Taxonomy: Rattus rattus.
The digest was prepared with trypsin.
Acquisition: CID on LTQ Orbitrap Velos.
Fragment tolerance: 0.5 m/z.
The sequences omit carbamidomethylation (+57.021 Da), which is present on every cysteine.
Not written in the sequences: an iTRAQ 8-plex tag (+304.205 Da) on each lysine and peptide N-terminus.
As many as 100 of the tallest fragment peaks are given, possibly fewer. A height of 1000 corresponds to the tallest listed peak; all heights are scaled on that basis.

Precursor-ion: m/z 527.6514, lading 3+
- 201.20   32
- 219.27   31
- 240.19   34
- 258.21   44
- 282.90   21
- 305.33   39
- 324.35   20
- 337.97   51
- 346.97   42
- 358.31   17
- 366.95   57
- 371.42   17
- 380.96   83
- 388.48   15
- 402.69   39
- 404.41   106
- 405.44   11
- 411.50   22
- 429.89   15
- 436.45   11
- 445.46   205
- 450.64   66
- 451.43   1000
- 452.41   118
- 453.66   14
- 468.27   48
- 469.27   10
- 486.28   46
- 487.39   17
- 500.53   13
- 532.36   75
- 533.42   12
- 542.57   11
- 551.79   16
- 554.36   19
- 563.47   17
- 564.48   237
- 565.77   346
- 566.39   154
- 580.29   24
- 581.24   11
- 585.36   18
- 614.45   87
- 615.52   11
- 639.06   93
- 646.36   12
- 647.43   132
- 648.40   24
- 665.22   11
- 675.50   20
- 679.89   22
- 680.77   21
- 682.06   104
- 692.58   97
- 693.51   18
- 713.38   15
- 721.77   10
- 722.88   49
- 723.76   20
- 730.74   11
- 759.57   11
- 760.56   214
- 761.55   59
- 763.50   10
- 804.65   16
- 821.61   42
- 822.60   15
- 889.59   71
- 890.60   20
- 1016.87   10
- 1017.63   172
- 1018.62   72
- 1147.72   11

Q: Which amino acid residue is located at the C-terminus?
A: Lysine, symbol K.

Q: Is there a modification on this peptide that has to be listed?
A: The answer is no.

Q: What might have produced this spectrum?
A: VQDIEQLK
Match confidence: very strong, 98%

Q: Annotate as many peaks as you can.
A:
451.43: y1
564.48: y2
282.90: y2 2+
692.58: y3
346.97: y3 2+
821.61: y4
411.50: y4 2+
404.41: b1
532.36: b2
647.43: b3
760.56: b4
380.96: b4 2+
889.59: b5
445.46: b5 2+
1017.63: b6
565.77: b7 2+
675.50: y3-NH3
405.44: b1 M+1
452.41: y1 M+1
533.42: b2 M+1
648.40: b3 M+1
693.51: y3 M+1
761.55: b4 M+1
822.60: y4 M+1
890.60: b5 M+1
1018.62: b6 M+1

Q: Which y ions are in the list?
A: y1, y2, y3 and y4.

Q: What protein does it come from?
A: Sister chromatid cohesion protein PDS5 homolog B (Pds5b, Q6TRW4, Rattus norvegicus), residues 1008 to 1015 (shared; other genes: 1).